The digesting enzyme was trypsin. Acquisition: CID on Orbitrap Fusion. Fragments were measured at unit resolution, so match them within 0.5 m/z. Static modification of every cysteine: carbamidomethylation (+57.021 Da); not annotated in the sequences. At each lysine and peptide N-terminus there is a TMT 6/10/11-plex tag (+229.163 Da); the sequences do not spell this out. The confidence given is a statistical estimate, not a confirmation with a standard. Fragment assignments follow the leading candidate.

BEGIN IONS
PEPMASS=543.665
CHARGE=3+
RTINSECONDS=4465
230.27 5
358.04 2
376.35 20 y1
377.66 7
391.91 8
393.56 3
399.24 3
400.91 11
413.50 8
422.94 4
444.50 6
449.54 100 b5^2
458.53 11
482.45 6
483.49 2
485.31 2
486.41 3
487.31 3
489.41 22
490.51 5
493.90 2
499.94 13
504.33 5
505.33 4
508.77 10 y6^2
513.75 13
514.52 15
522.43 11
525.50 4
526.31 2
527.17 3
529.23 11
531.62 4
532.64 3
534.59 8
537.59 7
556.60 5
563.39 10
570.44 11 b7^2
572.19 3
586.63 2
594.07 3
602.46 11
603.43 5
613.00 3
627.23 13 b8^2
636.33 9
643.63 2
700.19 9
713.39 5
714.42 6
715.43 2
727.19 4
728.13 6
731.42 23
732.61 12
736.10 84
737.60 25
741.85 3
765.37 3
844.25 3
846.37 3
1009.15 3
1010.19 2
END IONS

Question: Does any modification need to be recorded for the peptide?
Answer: No.

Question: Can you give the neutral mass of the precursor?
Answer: 1627.973 Da, from (m/z − 1.00728) × 3.

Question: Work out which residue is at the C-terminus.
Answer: Lysine [K].

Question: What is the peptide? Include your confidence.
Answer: LRNQRNQNK
Match confidence: high

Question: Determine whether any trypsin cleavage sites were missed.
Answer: The sequence shows 2: after R2 and R5.